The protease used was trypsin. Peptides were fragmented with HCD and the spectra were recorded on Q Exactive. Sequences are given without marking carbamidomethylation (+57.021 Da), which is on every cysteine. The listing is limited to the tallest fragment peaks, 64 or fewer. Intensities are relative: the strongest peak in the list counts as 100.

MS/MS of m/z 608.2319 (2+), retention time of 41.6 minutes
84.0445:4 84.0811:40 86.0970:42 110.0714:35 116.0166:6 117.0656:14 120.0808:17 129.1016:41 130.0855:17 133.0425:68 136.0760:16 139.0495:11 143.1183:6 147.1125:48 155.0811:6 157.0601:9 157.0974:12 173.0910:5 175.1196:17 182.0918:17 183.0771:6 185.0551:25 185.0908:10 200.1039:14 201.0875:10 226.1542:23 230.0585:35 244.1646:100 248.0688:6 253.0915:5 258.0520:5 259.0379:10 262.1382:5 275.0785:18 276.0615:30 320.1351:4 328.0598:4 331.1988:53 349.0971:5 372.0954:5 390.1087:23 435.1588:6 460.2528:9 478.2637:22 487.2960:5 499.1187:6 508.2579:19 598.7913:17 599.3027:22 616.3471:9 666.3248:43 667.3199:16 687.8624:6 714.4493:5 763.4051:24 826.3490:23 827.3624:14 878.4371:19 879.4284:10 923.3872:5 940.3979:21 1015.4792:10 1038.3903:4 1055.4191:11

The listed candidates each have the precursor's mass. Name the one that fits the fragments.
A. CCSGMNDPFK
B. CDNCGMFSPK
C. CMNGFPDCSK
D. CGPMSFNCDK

Choice B (CDNCGMFSPK).

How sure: 0.99
Peak annotations:
147.1125 y1
244.1646 y2
331.1988 y3
478.2637 y4
666.3248 y6
826.3490 y7
940.3979 y8
1055.4191 y9
276.0615 b2
390.1087 b3
129.1016 y1-H2O
130.0855 y1-NH3
226.1542 y2-H2O
460.2528 y4-H2O
923.3872 y8-NH3
1038.3903 y9-NH3
258.0520 b2-H2O
372.0954 b3-H2O
133.0425 a1
248.0688 a2
157.0974 internal SP-CO
185.0908 internal SP
275.0785 internal NC
349.0971 internal CGM
84.0811 K-NH3 immonium
120.0808 F immonium